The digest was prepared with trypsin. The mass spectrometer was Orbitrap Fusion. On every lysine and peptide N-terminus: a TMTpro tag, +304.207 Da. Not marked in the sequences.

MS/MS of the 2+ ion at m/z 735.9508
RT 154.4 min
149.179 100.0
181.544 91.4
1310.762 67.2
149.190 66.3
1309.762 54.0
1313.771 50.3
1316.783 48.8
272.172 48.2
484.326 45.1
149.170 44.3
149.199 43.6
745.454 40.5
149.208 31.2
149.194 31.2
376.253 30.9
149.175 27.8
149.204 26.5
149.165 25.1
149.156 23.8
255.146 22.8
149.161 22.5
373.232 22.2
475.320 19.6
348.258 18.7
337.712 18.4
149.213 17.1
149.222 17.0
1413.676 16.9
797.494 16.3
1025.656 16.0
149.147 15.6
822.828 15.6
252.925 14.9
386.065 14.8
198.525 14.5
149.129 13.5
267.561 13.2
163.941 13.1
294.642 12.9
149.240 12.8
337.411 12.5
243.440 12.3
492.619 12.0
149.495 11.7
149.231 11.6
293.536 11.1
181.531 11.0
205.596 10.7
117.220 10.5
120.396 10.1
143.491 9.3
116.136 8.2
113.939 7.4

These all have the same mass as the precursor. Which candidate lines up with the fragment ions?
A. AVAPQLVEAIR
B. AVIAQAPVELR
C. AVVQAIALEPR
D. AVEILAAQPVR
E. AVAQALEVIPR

E. Matched fragment ions of the b and y series: 2 for A, 2 for B, 3 for C, 2 for D and 6 for E.

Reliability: almost certain
Annotation:
* 255.146 = y2-NH3
* 272.172 = y2
* 348.258 = a1
* 376.253 = b1
* 475.320 = b2
* 484.326 = y4
* 745.454 = b5
* 797.494 = y7